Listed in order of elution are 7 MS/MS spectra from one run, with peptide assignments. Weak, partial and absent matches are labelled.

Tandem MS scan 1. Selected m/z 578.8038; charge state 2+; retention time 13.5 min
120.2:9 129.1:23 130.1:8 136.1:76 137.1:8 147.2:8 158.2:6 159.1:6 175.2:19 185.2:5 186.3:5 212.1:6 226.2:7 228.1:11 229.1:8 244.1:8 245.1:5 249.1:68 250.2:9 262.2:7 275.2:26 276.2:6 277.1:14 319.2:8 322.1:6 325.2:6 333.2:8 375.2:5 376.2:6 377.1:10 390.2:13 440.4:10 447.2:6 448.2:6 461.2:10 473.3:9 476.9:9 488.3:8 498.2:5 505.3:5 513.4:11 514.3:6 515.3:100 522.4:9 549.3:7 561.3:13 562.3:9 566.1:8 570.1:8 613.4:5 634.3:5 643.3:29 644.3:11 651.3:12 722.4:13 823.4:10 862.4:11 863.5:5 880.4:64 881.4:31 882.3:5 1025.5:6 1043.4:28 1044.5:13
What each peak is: 147.2: y1+ +K; 275.2: y2+ +K; 390.2: y3+ +D; 461.2: y4+ +A; 651.3: y5+ +W(kyn); 722.4: y6+ +A; 823.4: y7+ +T; 880.4: y8+ +G; 1043.4: y9+ +Y; 522.4: y9++; 277.1: b2+ +IY; 129.1: y1-H2O+; 634.3: y5-NH3+; 862.4: y8-H2O+; 1025.5: y9-H2O+; 513.4: y9-H2O++; 488.3: b5-H2O+; 249.1: a2+; 136.1: imm Y; 881.4: y8+ isotope; 1044.5: y9+ isotope
Proposed peptide: IYGTAW(kyn)ADKK 90%

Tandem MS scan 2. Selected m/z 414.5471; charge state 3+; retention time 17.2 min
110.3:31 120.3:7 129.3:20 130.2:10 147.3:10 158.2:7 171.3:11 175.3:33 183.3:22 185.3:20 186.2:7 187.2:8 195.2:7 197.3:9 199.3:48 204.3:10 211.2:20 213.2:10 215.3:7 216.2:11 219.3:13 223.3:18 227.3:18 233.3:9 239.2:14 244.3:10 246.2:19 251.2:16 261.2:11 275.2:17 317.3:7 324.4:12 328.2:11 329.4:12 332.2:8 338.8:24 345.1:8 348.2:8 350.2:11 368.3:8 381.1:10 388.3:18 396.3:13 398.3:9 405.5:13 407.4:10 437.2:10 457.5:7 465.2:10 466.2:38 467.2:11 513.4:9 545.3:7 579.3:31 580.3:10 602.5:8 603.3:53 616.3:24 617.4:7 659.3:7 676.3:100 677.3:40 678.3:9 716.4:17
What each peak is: 175.3: y1+ +R; 183.3: y2++ +W(kyn); 466.2: y3+ +T; 579.3: y4+ +L; 676.3: y5+ +P; 338.8: y5++; 407.4: y6++ +H; 328.2: b3+ +TPE; 332.2: b6++ +THP; 158.2: y1-NH3+; 659.3: y5-NH3+; 467.2: y3+ isotope; 580.3: y4+ isotope; 677.3: y5+ isotope
Proposed peptide: TPETHPLTW(kyn)R 90%

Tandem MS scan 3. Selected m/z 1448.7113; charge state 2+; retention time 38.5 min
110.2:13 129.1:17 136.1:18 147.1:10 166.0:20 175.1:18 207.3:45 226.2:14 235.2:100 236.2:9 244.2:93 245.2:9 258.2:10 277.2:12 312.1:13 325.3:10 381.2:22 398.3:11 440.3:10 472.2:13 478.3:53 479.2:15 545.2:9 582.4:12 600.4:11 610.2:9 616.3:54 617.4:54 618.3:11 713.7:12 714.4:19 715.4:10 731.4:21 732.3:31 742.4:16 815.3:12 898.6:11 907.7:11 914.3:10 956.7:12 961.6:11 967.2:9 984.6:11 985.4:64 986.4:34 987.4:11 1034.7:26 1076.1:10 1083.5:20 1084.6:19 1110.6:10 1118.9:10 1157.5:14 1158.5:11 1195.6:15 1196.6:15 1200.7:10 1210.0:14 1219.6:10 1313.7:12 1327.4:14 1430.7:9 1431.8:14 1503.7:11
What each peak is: 147.1: y1+ +K; 244.2: y2+ +P; 381.2: y3+ +H; 478.3: y4+ +P; 815.3: y7+ +SSY; 985.4: y9+ +GL; 1157.5: y11+ +GN(deam); 1034.7: y18++; 472.2: b4+; 600.4: b5+ +Q; 898.6: b15++; 984.6: b17++ +N(deam)G; 129.1: y1-H2O+; 226.2: y2-H2O+; 325.3: b3-H2O+; 582.4: b5-H2O+; 914.3: a8+; 110.2: imm H; 136.1: imm Y; 479.2: y4+ isotope; 986.4: y9+ isotope; 1158.5: y11+ isotope
Proposed peptide: LTQEQLDNFRQEVHGN(deam)GLSSYPHPK via the M+1 peak 90%

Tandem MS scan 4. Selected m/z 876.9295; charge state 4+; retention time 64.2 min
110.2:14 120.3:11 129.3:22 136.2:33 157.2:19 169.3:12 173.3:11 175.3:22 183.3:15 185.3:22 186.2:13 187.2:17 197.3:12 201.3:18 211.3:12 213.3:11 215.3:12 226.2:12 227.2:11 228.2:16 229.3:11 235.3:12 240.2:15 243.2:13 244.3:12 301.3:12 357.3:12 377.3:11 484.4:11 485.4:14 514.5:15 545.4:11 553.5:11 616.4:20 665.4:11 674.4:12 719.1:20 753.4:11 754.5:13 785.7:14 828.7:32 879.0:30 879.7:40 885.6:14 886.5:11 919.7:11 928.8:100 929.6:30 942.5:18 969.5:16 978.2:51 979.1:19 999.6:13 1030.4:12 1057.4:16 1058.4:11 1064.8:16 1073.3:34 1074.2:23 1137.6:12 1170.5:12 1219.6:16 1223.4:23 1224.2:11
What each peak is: 175.3: y1+ +R; 545.4: y4+ +QLE; 616.4: y5+ +A; 753.4: y6+ +H; 377.3: y6++; 211.3: b2+ +LP; 674.4: b6+; 885.6: b15++; 157.2: y1-H2O+; 719.1: b12++ or y12++; 110.2: imm H; 120.3: imm F; 136.2: imm Y
Proposed peptide: LPVHNIYAEYVHFADLNAPLNDDEHAQLER via the M+1 peak 35% / LPVHNIYAEYVHFADLN(deam)APLNDDEHAQLER 30%

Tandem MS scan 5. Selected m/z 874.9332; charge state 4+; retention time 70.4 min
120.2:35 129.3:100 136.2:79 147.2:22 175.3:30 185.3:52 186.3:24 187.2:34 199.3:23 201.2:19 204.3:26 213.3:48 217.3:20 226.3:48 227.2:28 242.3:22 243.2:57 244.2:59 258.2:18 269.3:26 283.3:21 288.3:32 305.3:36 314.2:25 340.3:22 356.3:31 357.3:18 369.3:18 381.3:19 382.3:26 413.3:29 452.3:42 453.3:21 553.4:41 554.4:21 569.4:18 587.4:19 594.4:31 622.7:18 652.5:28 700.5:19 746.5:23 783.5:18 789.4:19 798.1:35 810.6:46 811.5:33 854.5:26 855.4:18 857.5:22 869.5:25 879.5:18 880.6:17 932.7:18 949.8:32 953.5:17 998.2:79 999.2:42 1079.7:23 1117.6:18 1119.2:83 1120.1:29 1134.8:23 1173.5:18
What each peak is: 147.2: y1+ +K; 204.3: y2+ +G; 305.3: y3+ +T; 452.3: y4+ +F; 553.4: y5+ +T; 652.5: y6+ +V; 879.5: y9+ +GAV; 798.1: y15++; 854.5: y16++ +L; 949.8: y17++ +W(kyn); 998.2: y18++ +P; 1079.7: y19++ +Y; 213.3: b2+ +IV; 369.3: b4+ +VG; 594.4: b6+ +PQ; 129.3: y1-H2O+; 187.2: y2-NH3+; 185.3: a2+; 120.2: imm F; 136.2: imm Y
Proposed peptide: IVVGPQPFSVGEEYPW(kyn)LAERDEDGAVVTFTGK 40%

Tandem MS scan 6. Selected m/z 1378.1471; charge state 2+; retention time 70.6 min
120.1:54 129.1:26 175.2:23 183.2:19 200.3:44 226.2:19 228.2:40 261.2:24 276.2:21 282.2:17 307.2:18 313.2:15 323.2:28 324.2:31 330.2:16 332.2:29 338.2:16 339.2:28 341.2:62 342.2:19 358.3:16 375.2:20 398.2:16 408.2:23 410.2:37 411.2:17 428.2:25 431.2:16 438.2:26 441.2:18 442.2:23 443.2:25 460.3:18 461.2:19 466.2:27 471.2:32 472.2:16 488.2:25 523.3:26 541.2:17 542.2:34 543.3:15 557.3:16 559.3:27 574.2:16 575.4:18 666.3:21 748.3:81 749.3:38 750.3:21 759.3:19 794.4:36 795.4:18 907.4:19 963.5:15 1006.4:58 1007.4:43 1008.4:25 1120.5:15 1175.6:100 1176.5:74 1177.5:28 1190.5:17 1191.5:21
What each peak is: 307.2: y2+ +C(cam)K; 408.2: y3+ +T; 523.3: y4+ +D; 1120.5: y11+; 1191.5: y12+ +A; 1175.6: b12+; 129.1: y1-H2O+; 282.2: b3-H2O+; 339.2: b4-H2O+; 438.2: b5-H2O+; 428.2: a5+; 575.4: a6+; 120.1: imm F; 1176.5: b12+ isotope
Proposed peptide: EGLGVFQNSGADYLIAIGGGSPQ(deam)DTC(cam)K 75% / EGLGVFQN(deam)SGADYLIAIGGGSPQDTC(cam)K 5%
The site of the modification is ambiguous.

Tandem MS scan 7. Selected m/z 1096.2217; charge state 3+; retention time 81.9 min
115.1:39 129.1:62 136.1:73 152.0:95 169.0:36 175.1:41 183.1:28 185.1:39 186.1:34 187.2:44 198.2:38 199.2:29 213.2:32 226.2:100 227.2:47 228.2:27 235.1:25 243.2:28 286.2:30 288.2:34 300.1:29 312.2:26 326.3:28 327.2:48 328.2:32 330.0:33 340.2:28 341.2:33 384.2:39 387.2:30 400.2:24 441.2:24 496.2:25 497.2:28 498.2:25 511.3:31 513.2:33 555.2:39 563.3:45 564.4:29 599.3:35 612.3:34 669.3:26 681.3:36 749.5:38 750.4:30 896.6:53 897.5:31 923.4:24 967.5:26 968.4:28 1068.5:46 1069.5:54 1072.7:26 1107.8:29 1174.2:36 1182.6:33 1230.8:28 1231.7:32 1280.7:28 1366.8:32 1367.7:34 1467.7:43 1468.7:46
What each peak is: 175.1: y1+ +R; 152.0: y2++ +Q; 563.3: y4+ +FI; 749.5: y6+ +GE; 896.6: y7+ +F; 967.5: y8+ +A; 1068.5: y9+ +T; 1366.8: y12+ +GQL; 1467.7: y13+ +T; 1174.2: y21++; 1230.8: y22++ +I; 312.2: b3+ +VDP; 1182.6: b11+; 286.2: y2-NH3+; 1107.8: y20-H2O++; 187.2: a2+; 897.5: y7+ isotope; 1367.7: y12+ isotope; 1468.7: y13+ isotope
Proposed peptide: VDPQTGEVIDQGTLDHLTGQLTAFGEFIQR via the M+1 peak 75% / VDPQ(deam)TGEVIDQGTLDHLTGQLTAFGEFIQR 15%

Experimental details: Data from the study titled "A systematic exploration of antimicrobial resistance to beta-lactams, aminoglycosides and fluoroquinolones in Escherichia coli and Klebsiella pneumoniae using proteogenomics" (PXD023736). The sample was prepared from Escherichia coli. Clinical Escherichia coli and Klebsiella pneumoniae isolates were profiled by whole genome sequencing, broth microdilution susceptibility testing and shotgun proteomics to see which antimicrobial resistance proteins can be detected by LC-MS/MS and explain resistance to beta-lactams, aminoglycosides and fluoroquinolones. Protein abundances, including porins, were compared between resistant and susceptible isolates. The sample: material: cell pellet; medium: Mueller-Hinton II broth; time: overnight culture. The sample was digested using trypsin. The measurements used Orbitrap Fusion Lumos as the mass spectrometer and HCD for fragmentation. Fragment tolerance: 0.5 m/z.